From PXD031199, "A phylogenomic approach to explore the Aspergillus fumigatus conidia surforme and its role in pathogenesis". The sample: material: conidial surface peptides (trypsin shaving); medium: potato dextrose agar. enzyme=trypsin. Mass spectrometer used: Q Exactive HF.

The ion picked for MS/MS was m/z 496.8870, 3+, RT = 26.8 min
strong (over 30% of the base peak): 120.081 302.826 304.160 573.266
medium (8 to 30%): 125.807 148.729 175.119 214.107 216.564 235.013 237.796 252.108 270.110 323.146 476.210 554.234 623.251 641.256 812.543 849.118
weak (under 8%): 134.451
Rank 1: GGHASSGSFQPGDER
Match confidence: 99%
Alternatives: none close
Calculated monoisotopic mass: 1487.6389 Da
Mass error: +0.2 ppm
Cleavages seen: 8 of 14
Measured neutral mass: 1487.639 Da
Order not shown by the fragments: G1-H3, S5-G7, F9-Q10, G12-D13
Explained peaks: 120.081 [imm(F)]; 175.119 [y1]; 252.108 [b3]; 270.110 [internal-PGD]; 304.160 [y2]; 323.146 [b4]; 476.210 [y4]; 554.234 [b7]; 573.266 [y5]; 623.251 [b8-H2O]; 641.256 [b8]